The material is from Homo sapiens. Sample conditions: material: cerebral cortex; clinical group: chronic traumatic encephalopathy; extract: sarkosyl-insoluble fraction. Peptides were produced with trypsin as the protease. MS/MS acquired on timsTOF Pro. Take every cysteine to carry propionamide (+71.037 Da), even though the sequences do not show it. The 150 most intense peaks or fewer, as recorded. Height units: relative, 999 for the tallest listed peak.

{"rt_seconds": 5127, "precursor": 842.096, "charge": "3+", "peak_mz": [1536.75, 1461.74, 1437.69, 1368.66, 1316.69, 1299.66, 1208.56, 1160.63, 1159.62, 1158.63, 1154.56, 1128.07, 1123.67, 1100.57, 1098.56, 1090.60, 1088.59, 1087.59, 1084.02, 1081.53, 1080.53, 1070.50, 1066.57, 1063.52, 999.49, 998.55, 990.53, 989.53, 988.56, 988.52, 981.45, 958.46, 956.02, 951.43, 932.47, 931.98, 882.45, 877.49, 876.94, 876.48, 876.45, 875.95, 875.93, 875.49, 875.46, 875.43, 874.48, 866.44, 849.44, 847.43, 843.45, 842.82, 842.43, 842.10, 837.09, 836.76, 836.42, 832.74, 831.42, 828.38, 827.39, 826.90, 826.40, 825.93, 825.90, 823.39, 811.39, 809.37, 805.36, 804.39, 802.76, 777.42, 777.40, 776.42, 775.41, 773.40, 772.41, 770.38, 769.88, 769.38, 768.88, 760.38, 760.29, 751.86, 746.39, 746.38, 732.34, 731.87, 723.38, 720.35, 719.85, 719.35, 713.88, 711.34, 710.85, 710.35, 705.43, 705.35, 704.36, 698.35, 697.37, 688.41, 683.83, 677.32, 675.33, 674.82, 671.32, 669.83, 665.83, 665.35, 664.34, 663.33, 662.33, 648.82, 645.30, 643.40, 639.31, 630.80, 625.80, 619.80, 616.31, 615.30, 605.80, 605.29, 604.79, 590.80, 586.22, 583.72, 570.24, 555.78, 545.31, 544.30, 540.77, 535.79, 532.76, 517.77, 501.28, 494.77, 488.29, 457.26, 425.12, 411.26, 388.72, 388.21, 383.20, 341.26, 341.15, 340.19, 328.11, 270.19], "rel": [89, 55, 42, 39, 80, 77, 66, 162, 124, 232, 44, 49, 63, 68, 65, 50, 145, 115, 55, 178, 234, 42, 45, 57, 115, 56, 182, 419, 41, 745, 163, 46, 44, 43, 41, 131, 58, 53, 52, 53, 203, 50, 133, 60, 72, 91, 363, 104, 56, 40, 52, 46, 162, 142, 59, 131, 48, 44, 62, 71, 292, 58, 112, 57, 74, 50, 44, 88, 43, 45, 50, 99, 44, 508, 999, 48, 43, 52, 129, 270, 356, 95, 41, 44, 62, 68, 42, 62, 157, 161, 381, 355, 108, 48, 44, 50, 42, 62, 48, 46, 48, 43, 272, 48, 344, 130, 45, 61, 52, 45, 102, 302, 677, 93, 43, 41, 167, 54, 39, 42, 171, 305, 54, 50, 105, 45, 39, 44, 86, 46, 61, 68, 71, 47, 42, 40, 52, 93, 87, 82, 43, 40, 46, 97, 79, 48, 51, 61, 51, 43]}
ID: EKLEDPDPGVQSAAVNVICELAR, probability 0.99
Theoretical neutral mass: 2523.2639 Da
Share of listed intensity explained: 69%
Source protein: AP-3 complex subunit delta-1 (AP3D1, O14617)
Precursor neutral mass: 2523.266 Da
Peaks accounted for: y4+ (488.29) | y5+ (662.33) | y6+ (775.41) | y6++ (388.21) | y7+ (874.48) | y8+ (988.52) | y8++ (494.77) | y9+ (1087.59) | y9++ (544.30) | y10+ (1158.63) | y12+ (1316.69) | y14++ (772.41) | b5+ (615.30) | b7+ (827.39) | b9+ (981.45) | b10+ (1080.53) | b10++ (540.77) | b11+ (1208.56) | b11++ (604.79) | b13++ (683.83) | b14+ (1437.69) | b14++ (719.35) | b15+ (1536.75) | b15++ (768.88) | b16++ (825.90) | b17++ (875.43) | b18++ (931.98) | y5-NH3+ (645.30) | y9-NH3++ (535.79) | y12-NH3+ (1299.66) | y13-H2O++ (713.88) | b7-H2O+ (809.37) | b12-H2O++ (639.31) | b13-H2O++ (674.82) | b14-H2O++ (710.35) | b15-NH3++ (760.38) | b17-H2O++ (866.44) | precursor-NH3+++ (836.42) | precursor+++ (842.10) | y6++ isotope (388.72) | b11++ isotope (605.29) | b11++ 2nd isotope (605.80) | b5+ isotope (616.31) | y5+ isotope (663.33) | y5+ 2nd isotope (664.34) | b14-H2O++ isotope (710.85) | b14-H2O++ 2nd isotope (711.34) | b14++ isotope (719.85) | b14++ 2nd isotope (720.35) | b15++ isotope (769.38) | b15++ 2nd isotope (769.88) | b15++ 3rd isotope (770.38) | y6+ isotope (776.42) | y6+ 2nd isotope (777.42) | b16++ isotope (826.40) | b16++ 2nd isotope (826.90) | precursor-NH3+++ isotope (836.76) | precursor-NH3+++ 2nd isotope (837.09) | precursor+++ isotope (842.43) | b17++ isotope (875.93) | b18++ isotope (932.47) | y8+ isotope (989.53) | y8+ 2nd isotope (990.53) | b10+ isotope (1081.53) | y9+ isotope (1088.59)